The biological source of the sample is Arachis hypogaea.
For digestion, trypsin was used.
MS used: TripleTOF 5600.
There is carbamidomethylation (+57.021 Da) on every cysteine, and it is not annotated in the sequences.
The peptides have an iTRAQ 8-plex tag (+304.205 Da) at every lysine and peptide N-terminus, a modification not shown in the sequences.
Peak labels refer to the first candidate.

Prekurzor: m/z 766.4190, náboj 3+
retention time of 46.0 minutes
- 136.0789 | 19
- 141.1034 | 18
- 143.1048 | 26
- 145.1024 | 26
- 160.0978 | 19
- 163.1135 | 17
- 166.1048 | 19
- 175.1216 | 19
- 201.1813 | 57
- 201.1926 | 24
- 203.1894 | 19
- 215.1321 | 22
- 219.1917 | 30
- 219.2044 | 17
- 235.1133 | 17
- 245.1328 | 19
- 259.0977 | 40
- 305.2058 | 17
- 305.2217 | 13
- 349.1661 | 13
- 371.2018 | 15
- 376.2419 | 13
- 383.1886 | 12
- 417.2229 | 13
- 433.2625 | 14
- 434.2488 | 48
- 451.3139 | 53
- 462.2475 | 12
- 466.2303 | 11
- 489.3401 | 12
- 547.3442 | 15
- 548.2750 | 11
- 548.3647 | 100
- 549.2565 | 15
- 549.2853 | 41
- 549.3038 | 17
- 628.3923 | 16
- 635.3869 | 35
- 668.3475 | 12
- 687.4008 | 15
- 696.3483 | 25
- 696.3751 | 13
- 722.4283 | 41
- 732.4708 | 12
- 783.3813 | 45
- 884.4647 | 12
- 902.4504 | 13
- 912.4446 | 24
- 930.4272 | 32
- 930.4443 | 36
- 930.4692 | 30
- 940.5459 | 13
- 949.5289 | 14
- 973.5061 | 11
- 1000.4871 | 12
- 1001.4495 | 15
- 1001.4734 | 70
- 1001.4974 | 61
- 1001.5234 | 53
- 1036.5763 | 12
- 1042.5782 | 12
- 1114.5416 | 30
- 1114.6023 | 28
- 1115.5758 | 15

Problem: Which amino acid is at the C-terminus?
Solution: Lysine, written K.

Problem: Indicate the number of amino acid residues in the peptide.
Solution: Its length is 16 residues.

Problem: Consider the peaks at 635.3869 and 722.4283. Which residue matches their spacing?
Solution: Observed difference: 87.0414. Matching residue: serine (S). Residue mass: 87.0320.

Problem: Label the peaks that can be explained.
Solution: y1 at 451.3139 | y2 at 548.3647 | y3 at 635.3869 | y4 at 722.4283 | y8 at 1036.5763 | b1 at 434.2488 | b2 at 549.2853 | b3 at 696.3483 | b4 at 783.3813 | b5 at 930.4443 | b6 at 1001.4974 | b7 at 1114.5416 | b5-H2O at 912.4446 | a3 at 668.3475 | a5 at 902.4504

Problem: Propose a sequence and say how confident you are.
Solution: EDFSFALFSGGLSSPK
Probability: 99%